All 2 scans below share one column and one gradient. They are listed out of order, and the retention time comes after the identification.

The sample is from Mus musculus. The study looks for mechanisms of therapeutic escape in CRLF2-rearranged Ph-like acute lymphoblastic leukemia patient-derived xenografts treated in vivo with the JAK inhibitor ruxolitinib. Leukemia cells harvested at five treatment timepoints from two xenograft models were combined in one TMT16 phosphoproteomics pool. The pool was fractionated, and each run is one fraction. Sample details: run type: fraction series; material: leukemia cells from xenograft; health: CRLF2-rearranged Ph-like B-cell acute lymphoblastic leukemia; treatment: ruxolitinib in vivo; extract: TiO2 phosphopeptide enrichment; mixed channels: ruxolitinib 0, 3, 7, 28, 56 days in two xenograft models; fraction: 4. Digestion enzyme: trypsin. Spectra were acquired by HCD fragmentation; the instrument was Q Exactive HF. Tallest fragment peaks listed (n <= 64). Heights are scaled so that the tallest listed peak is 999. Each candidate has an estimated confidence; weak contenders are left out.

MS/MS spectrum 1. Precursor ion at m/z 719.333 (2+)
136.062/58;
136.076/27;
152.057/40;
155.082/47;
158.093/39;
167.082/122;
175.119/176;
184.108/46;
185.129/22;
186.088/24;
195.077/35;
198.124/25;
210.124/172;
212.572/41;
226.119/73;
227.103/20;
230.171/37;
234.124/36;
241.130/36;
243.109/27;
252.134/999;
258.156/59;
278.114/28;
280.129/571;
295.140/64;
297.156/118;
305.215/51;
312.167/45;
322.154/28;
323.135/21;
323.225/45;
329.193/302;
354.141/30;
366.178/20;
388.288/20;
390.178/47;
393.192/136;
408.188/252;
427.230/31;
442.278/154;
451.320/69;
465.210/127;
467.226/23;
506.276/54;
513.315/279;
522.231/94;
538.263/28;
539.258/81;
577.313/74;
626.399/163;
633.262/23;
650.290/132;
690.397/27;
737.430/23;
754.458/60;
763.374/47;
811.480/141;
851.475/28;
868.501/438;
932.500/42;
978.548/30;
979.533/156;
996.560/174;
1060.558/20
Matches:
1) [+42.0106]-AS[+79.9663]PQGGQIAIAM[+15.9949]R [confident]
Matched peaks: 158.093 -> y1-NH3, 175.119 -> y1, 243.109 -> internal-QGG, 258.156 -> y2-CH4SO, 280.129 -> b3-H3PO4, 322.154 -> y2, 329.193 -> y3-CH4SO, 393.192 -> y3, 408.188 -> b4-H3PO4, 442.278 -> y4-CH4SO, 465.210 -> b5-H3PO4, 506.276 -> y4, 513.315 -> y5-CH4SO, 522.231 -> b6-H3PO4, 577.313 -> y5, 626.399 -> y6-CH4SO, 650.290 -> b7-H3PO4, 690.397 -> y6, 754.458 -> y7-CH4SO, 763.374 -> b8-H3PO4, 811.480 -> y8-CH4SO, 868.501 -> y9-CH4SO, 932.500 -> y9, 996.560 -> y10-CH4SO, 1060.558 -> y10
Retention time: 41.2 min

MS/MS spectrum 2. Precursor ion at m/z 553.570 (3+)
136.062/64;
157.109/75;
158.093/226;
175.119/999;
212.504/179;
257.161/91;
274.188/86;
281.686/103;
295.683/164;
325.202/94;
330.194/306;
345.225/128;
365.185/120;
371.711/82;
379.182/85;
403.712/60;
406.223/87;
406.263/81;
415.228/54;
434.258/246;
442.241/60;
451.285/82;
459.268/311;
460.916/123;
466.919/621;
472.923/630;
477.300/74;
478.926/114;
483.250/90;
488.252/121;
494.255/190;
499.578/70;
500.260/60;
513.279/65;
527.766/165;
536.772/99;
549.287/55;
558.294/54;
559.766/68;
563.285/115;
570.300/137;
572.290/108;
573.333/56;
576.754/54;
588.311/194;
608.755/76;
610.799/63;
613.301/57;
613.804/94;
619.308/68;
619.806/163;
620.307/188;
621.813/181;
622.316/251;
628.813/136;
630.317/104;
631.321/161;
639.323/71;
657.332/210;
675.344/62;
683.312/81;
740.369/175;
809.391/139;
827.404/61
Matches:
1) [+304.2071]-ERS[+79.9663]M[+15.9949]S[+79.9663]ENAVR [confident]
Matched peaks: 157.109 -> y1-H2O, 158.093 -> y1-NH3, 175.119 -> y1, 257.161 -> y2-NH3, 274.188 -> y2, 295.683 -> b2^2, 330.194 -> b3-H3PO4^2, 345.225 -> y3, 379.182 -> b3^2, 403.712 -> b4-H3PO4^2, 406.263 -> a1, 434.258 -> b1, 442.241 -> y4-NH3, 459.268 -> y4, 570.300 -> y5-H2O, 573.333 -> b2-NH3, 588.311 -> y5, 608.755 -> b7-H3PO4^2, 657.332 -> y6-H3PO4
Retention time: 14.4 min